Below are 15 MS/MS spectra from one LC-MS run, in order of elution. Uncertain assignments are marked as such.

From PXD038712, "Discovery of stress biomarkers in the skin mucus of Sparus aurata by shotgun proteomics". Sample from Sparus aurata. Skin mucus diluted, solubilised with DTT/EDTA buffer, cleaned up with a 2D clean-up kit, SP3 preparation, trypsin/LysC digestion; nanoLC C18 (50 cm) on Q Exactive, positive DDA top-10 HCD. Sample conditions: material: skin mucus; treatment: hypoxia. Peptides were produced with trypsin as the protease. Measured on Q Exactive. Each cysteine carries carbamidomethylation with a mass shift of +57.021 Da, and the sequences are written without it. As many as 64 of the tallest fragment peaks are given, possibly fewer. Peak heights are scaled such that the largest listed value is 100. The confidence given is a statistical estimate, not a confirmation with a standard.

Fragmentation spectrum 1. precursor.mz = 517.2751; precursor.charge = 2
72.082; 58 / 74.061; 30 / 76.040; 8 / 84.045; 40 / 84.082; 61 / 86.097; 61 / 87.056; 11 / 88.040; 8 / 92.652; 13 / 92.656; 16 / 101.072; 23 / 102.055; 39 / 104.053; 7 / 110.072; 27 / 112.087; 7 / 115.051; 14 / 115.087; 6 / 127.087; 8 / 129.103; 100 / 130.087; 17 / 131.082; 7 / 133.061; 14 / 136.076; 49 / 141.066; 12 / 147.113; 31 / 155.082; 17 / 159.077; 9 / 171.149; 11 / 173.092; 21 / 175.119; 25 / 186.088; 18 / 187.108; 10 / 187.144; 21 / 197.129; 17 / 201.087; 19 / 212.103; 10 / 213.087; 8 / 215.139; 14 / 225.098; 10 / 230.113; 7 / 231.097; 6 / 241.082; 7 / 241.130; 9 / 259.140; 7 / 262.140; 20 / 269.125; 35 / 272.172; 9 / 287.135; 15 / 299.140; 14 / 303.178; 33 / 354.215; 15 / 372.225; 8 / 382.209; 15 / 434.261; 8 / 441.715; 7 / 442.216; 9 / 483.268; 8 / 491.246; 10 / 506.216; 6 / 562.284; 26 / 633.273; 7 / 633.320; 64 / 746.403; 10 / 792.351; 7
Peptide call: GGATIAASAADK with an M+1 precursor (probable)
PTMs: none; Chemical formula: C42H73N13O17; Precursor neutral mass: 1032.536 Da (M+1 peak)
Fragment assignments: 74.061 immonium T, 84.082 immonium K-NH3, 86.097 immonium L/I, 87.056 a2, 88.040 immonium D, 115.051 b2, 129.103 y1-H2O, 130.087 y1-NH3, 147.113 y1, 186.088 b3, 212.103 internal-GAT-H2O, 230.113 internal-GAT, 259.140 a4, 262.140 y2, 269.125 b4-H2O, 287.135 b4, 382.209 b5-H2O, 491.246 y5, 562.284 y6, 633.320 y7, 746.403 y8

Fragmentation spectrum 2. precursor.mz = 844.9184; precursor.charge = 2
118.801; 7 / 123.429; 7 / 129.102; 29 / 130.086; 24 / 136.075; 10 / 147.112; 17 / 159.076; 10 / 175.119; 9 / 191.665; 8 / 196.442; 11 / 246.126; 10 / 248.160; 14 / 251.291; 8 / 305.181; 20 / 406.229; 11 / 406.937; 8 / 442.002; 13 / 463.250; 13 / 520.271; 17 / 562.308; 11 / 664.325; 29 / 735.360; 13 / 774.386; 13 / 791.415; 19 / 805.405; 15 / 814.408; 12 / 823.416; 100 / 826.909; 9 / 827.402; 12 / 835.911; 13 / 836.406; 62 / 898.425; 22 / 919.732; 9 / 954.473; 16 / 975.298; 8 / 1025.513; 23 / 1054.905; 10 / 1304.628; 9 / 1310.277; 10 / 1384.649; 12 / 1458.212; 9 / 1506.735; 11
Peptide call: R[Deamidated]GYARSVYAGSGGTGTK (likely); alternatively RGYAR[Deamidated]SVYAGSGGTGTK (unlikely)
Positional isomers that this scan does not fully resolve.
Precursor neutral mass: 1687.822 Da
Fragment assignments (top candidate): 129.102 y1-H2O, 130.086 y1-NH3, 136.075 immonium Y, 147.112 y1, 159.076 internal-GT, 248.160 y2, 305.181 y3, 406.229 y4, 463.250 y5, 520.271 y6, 664.325 y8, 735.360 y9, 774.386 b7-NH3, 791.415 b7, 835.911 prec-H2O++, 836.406 prec-NH3++, 898.425 y10, 954.473 b8, 1025.513 b9, 1384.649 b14

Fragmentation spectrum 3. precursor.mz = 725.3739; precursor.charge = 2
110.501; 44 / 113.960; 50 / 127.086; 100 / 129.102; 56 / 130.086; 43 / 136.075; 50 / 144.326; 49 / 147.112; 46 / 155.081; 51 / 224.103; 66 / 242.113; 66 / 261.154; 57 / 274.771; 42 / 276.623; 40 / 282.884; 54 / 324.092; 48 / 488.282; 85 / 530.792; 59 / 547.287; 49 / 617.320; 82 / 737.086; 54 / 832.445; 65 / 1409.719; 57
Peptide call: GPSYGLTREVQ[Deamidated]NK (possible); alternatively GPSYGLTREVQNK with an M+1 precursor (unlikely); alternatively GPSYGLTREVQN[Deamidated]K (unlikely)
A deamidated peptide is hard to tell from a heavier isotope of the unmodified one.
Precursor neutral mass: 1448.733 Da
Fragment assignments (top candidate): 127.086 a2, 129.102 y1-H2O, 130.086 y1-NH3, 136.075 immonium Y, 147.112 y1, 155.081 b2, 224.103 b3-H2O, 242.113 b3, 261.154 y2

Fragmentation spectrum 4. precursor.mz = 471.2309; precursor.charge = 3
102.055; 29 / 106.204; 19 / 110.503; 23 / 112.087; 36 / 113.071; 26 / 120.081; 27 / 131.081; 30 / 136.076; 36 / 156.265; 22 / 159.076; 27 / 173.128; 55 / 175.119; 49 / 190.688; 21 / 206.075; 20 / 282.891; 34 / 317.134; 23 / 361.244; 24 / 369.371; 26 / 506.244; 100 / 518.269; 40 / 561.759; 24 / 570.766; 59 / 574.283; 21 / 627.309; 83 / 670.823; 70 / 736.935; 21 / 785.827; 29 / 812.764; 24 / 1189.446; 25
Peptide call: ASLEGTLAETQNR with a sodium ion in place of a proton (+21.982 Da) (unlocalised) (probable)
Precursor neutral mass: 1410.671 Da
Fragment assignments: 102.055 immonium E, 112.087 immonium R-NH3, 131.081 a2, 159.076 b2, 175.119 y1, 506.244 y9++, 518.269 y4, 561.759 y10-H2O++, 570.766 y10++, 627.309 y11++, 670.823 y12++

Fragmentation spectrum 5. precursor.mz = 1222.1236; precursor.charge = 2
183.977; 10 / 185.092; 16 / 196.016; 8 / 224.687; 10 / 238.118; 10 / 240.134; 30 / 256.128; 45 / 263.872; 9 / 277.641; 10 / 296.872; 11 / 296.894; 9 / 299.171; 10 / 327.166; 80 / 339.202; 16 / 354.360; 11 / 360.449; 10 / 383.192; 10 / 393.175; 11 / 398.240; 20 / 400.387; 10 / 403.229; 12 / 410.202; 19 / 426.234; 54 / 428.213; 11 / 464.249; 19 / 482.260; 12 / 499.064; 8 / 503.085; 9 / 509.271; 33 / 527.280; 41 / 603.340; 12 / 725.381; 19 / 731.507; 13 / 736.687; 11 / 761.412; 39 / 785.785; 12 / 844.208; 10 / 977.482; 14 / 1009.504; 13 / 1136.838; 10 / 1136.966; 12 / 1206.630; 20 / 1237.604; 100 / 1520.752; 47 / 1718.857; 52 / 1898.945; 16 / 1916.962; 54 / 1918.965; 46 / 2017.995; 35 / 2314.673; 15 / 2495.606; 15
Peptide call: SPAAVTPTPTPSVPYTN[Deamidated]GTTVQQK (confident)
PTMs: deamidation on N17; Chemical formula: C107H171N27O38; Precursor neutral mass: 2442.233 Da
Fragment assignments: 185.092 b2, 238.118 b3-H2O, 240.134 internal-PAA, 256.128 b3, 299.171 a4, 327.166 b4, 339.202 internal-PAAV, 383.192 internal-PTPS, 398.240 a5, 403.229 y3, 426.234 b5, 482.260 internal-PTPSV, 509.271 b6-H2O, 527.280 b6, 603.340 y5, 725.381 b8, 761.412 y7, 977.482 y9, 1009.504 y19++, 1206.630 b13, 1237.604 y11, 1520.752 y14, 1718.857 y16, 1898.945 y18-H2O, 1916.962 y18, 2017.995 y19

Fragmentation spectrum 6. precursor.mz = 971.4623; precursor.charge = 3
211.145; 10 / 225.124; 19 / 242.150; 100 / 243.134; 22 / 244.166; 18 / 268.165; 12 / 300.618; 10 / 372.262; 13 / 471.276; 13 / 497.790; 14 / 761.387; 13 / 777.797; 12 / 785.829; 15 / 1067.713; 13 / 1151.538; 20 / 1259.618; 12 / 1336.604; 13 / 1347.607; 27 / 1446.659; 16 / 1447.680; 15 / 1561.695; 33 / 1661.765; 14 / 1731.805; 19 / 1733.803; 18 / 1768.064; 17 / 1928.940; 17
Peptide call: LQIEEGAEDPVAVDVSEQQN[Deamidated]GSEDKPK (likely)
Precursor neutral mass: 2911.365 Da
Fragment assignments: 225.124 b2-NH3, 242.150 b2, 243.134 internal-IE, 244.166 y2, 268.165 internal-PVA, 372.262 y3, 1347.607 y12, 1446.659 y13, 1561.695 y14, 1731.805 y16

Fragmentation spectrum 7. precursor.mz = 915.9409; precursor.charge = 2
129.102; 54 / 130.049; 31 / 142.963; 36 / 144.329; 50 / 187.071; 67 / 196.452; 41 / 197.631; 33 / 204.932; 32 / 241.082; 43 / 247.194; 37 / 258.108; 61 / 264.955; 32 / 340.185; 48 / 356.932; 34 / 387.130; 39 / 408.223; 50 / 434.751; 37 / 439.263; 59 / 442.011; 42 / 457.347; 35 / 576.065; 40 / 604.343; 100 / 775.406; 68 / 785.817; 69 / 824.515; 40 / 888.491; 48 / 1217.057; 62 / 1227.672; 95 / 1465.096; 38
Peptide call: GEEQCPELIGNPVNKF (probable)
PTMs: only the fixed ones; Chemical formula: C79H123N21O27S; Precursor neutral mass: 1829.867 Da
Fragment assignments: 187.071 b2, 340.185 internal-PEL, 387.130 internal-CPE, 408.223 y3, 439.263 internal-PVNK, 604.343 y5, 775.406 y7, 888.491 y8, 1227.672 y11

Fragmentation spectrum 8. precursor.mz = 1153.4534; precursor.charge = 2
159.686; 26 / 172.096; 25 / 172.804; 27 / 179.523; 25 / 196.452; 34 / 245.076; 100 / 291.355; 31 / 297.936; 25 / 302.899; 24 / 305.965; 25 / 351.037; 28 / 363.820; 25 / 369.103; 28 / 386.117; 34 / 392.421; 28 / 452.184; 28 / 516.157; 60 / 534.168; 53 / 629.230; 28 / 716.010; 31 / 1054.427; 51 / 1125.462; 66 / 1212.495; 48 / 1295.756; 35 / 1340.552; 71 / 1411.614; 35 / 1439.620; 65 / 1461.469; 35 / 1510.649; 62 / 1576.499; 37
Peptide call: FSAFDYADHASQVAESSDDED (probable)
PTMs: none; Chemical formula: C97H132N24O42; Precursor neutral mass: 2304.892 Da
Fragment assignments: 245.076 y2-H2O, 1054.427 b9, 1125.462 b10, 1212.495 b11, 1340.552 b12, 1439.620 b13, 1510.649 b14

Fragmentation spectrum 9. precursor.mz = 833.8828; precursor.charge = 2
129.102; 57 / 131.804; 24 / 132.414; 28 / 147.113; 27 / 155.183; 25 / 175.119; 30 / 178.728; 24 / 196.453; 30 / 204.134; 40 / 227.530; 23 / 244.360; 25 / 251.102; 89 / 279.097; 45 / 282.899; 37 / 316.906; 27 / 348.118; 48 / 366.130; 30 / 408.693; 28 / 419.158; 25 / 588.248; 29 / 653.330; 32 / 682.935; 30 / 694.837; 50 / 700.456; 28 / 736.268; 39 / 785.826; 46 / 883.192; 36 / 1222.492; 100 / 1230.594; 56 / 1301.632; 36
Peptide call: DYSAYEATIADLQGK, carrying a sodium ion in place of a proton (+21.982 Da) at an undetermined site (probable)
Precursor neutral mass: 1665.751 Da
Fragment assignments: 129.102 y1-H2O, 147.113 y1, 204.134 y2, 251.102 a2, 279.097 b2, 348.118 b3-H2O, 366.130 b3, 419.158 b4-H2O, 694.837 y13++, 1222.492 b11, 1230.594 y11, 1301.632 y12

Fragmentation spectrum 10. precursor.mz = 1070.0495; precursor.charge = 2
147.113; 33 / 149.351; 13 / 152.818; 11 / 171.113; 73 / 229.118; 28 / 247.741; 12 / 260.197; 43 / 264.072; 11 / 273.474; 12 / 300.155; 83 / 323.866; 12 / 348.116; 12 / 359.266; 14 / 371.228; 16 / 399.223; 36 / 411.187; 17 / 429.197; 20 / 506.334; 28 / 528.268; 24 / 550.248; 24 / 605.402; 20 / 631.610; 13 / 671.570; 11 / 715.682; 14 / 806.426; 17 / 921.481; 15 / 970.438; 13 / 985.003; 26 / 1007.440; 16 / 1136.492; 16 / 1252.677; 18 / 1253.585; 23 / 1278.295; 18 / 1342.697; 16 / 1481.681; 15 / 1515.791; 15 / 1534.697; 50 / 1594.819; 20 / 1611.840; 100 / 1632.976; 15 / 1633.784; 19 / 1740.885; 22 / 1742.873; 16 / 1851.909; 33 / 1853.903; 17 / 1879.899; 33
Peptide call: AVEVEPTASALNTNDVFVLK and a sodium ion in place of a proton (+21.982 Da), position not fixed by the fragments (probable)
Precursor neutral mass: 2138.084 Da
Fragment assignments: 147.113 y1, 171.113 b2, 229.118 internal-VE, 260.197 y2, 300.155 b3, 359.266 y3, 371.228 a4, 399.223 b4, 506.334 y4, 528.268 b5, 605.402 y5, 806.426 y15++, 985.003 y18++, 1342.697 y12, 1534.697 b15, 1594.819 y15-NH3, 1611.840 y15, 1633.784 b16, 1740.885 y16, 1851.909 a18, 1879.899 b18

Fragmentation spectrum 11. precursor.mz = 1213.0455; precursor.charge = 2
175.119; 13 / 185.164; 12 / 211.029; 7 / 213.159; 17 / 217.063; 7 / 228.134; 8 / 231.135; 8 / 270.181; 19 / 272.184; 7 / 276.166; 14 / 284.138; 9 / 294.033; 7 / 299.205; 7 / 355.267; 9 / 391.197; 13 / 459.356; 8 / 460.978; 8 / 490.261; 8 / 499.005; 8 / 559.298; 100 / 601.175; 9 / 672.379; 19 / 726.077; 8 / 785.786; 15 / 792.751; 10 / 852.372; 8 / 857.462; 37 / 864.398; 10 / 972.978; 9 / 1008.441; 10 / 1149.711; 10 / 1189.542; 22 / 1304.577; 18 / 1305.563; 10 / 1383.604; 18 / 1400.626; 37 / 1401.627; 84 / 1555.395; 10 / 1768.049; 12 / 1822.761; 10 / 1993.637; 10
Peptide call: IVGIGYNCM[Oxidation]PN[Deamidated]GCDGQLPWTR (likely); alternatively IVGIGYNCM[Oxidation]PNGCDGQLPWTR with an M+1 precursor (unlikely)
A deamidated peptide is hard to tell from a heavier isotope of the unmodified one.
Precursor neutral mass: 2424.076 Da
Fragment assignments (top candidate): 175.119 y1, 185.164 a2, 213.159 b2, 228.134 internal-GIG, 270.181 b3, 276.166 y2, 284.138 internal-PW, 391.197 internal-GIGY, 559.298 y4, 672.379 y5, 857.462 y7, 1189.542 y10, 1304.577 y11, 1383.604 y12-H2O, 1401.627 y12

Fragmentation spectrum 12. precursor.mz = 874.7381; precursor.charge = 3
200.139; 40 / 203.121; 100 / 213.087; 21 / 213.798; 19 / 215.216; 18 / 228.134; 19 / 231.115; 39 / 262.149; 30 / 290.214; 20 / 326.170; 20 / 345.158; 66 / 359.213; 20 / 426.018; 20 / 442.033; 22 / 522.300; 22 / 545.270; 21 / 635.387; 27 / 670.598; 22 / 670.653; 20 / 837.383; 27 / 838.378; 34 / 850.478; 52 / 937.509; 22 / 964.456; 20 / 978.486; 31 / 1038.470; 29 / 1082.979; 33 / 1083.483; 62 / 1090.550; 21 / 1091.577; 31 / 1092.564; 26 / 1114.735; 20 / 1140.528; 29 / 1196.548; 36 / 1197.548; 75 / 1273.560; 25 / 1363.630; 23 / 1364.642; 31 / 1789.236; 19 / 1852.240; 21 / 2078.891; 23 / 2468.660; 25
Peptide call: MVNISEQFGPTDMGNESQIFISR, carrying a sodium ion in place of a proton (+21.982 Da) at an undetermined site (possible)
Precursor neutral mass: 2621.192 Da
Fragment assignments: 203.121 a2, 231.115 b2, 262.149 y2, 345.158 b3, 522.300 y4, 545.270 b5, 635.387 y5, 837.383 y15++, 850.478 y7, 1082.979 y19++, 1083.483 y19++ isotope, 1196.548 y21++

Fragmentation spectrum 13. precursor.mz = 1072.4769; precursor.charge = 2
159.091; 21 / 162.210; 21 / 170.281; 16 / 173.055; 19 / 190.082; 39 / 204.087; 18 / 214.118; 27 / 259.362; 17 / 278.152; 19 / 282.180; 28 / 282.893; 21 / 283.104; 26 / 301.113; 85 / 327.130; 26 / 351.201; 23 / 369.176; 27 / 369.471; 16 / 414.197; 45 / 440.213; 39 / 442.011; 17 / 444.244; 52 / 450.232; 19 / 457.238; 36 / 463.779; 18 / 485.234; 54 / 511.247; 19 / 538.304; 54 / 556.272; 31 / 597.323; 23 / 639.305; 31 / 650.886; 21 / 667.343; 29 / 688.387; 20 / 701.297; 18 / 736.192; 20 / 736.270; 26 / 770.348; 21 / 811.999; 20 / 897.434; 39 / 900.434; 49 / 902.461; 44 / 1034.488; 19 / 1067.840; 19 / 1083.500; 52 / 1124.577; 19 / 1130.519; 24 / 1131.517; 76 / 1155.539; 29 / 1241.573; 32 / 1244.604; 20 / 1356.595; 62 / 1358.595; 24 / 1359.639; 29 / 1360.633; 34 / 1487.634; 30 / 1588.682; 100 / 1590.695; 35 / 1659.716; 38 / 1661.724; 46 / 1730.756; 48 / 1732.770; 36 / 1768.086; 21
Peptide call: N[Deamidated]GQLAATMDSAGETEEFIMK (probable)
PTMs: deamidation on N1; Chemical formula: C89H142N22O35S2; Precursor neutral mass: 2142.939 Da
Fragment assignments: 173.055 b2, 278.152 y2, 283.104 b3-H2O, 301.113 b3, 414.197 b4, 457.238 a5, 485.234 b5, 538.304 y4, 556.272 b6, 639.305 b7-H2O, 667.343 y5, 770.348 b8-H2O, 897.434 y7, 1083.500 y9, 1241.573 y11, 1356.595 y12, 1487.634 y13, 1588.682 y14, 1659.716 y15, 1730.756 y16

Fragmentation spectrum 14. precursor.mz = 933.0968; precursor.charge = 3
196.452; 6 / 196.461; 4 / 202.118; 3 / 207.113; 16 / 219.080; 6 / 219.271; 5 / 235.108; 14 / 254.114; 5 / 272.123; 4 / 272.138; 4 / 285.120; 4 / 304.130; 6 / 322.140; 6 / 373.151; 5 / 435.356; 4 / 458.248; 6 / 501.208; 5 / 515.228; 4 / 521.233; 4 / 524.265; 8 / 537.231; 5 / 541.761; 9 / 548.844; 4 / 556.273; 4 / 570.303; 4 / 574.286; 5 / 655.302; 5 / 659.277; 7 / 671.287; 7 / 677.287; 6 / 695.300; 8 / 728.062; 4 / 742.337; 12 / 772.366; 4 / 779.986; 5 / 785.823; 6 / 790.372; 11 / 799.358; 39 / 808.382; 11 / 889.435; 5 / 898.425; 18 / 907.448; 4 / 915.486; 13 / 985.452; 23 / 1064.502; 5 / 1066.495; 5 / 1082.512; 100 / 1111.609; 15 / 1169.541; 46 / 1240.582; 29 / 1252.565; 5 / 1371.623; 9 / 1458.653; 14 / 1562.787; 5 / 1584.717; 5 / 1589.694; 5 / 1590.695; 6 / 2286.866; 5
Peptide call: SFSSQSAIVGSRMSMASPSVGSMFMAR with an M+1 precursor (probable)
PTMs: none; Chemical formula: C116H190N34O38S4; Precursor neutral mass: 2796.269 Da (M+1 peak)
Fragment assignments: 207.113 a2, 219.080 internal-MS, 235.108 b2, 254.114 internal-SPS-H2O, 272.123 internal-SPS, 304.130 b3-H2O, 322.140 b3, 524.265 y4, 537.231 b5, 541.761 y10++, 655.302 y5, 677.287 b7-H2O, 695.300 b7, 742.337 y6, 790.372 b8-H2O, 799.358 y7, 808.382 b8, 889.435 b9-H2O, 898.425 y8, 907.448 b9, 985.452 y9, 1064.502 y10-H2O, 1082.512 y10, 1169.541 y11, 1240.582 y12, 1371.623 y13, 1458.653 y14, 1589.694 y15, 1590.695 y15 isotope

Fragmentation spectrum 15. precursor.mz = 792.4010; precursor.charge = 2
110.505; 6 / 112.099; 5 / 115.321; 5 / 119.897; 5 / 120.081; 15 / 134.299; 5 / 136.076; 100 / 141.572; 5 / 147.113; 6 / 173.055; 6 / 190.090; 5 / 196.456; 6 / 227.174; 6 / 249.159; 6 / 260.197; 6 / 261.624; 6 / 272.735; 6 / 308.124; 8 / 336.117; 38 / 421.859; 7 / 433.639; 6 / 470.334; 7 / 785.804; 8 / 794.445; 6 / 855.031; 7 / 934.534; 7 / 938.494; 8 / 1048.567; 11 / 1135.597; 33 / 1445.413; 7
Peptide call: DGYISN[Deamidated]GELFQVLK (likely); alternatively DGYISNGELFQ[Deamidated]VLK (unlikely)
Positional isomers that this scan does not fully resolve.
Precursor neutral mass: 1582.787 Da
Fragment assignments (top candidate): 120.081 immonium F, 136.076 immonium Y, 147.113 y1, 173.055 b2, 260.197 y2, 308.124 a3, 336.117 b3, 1048.567 y9, 1135.597 y10